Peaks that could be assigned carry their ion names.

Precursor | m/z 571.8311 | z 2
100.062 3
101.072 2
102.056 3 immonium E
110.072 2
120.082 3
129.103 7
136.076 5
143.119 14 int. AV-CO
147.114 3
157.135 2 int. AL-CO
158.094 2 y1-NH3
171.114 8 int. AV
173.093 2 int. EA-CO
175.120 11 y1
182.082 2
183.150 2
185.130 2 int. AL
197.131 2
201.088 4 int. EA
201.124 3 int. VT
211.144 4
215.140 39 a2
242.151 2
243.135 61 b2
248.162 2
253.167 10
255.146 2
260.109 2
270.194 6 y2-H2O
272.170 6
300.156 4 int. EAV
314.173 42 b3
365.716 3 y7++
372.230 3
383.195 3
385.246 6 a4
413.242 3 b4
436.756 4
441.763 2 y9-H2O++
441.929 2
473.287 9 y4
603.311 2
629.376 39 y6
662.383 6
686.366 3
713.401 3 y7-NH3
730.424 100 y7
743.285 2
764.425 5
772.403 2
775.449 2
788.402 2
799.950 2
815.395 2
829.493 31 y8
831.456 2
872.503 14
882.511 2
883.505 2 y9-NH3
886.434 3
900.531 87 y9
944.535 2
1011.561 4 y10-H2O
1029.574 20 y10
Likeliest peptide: IEAVTGVNALR, very strong
Modified residues: none
Molecular formula: C49H87N15O16
Calculated monoisotopic mass: 1141.6455 Da
Precursor mass error: +1.9 ppm

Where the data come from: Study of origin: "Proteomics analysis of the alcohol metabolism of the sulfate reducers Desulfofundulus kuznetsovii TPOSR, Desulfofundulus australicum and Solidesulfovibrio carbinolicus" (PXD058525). Sample details: material: cells; genotype: wild type; treatment: electron donor: methanol; dose: 20 mM; medium: sulfate basal medium with cobalt and vitamin B12; time: mid-exponential phase. Digest: trypsin. Acquisition details: instrument Orbitrap Exploris 480, fragmentation HCD.